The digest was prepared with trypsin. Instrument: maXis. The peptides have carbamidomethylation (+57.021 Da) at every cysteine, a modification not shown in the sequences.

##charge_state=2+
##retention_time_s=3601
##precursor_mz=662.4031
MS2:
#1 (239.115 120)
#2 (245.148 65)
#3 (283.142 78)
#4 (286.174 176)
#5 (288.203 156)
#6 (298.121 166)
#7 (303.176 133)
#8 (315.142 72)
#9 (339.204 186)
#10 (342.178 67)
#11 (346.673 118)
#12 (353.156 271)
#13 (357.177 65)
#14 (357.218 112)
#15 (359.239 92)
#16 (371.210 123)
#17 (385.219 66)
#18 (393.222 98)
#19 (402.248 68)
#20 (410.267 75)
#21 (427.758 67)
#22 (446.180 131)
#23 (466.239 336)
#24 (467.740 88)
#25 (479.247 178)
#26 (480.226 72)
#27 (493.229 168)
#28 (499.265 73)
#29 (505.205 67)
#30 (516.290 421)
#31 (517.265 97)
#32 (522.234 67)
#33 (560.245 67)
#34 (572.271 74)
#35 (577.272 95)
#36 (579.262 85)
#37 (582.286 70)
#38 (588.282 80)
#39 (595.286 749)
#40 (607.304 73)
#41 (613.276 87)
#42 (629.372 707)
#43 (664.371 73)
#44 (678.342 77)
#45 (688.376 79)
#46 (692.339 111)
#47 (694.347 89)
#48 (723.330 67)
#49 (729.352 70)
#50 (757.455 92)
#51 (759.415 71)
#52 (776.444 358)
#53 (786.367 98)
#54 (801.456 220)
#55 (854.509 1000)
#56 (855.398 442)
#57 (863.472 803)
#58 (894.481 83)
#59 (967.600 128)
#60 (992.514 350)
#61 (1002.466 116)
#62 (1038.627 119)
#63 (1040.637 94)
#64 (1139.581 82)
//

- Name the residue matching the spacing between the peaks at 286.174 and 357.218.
  They sit 71.044 apart, and that matches alanine (A) (residue mass 71.037).

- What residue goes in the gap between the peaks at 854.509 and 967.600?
  The gap comes to 113.091. The residue that fits is leucine or isoleucine (L/I), residue mass 113.084.

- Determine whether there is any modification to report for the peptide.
  The answer is no.

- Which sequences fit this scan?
  #1 TAIALPVALDALR [secure]

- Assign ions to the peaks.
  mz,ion
854.509,y8+
339.204,b4-H2O+
286.174,b3+
288.203,y2+
967.600,y9+
1038.627,y10+
357.218,b4+
757.455,y7+
359.239,y3+
427.758,y8++

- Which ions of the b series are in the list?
  b3 and b4.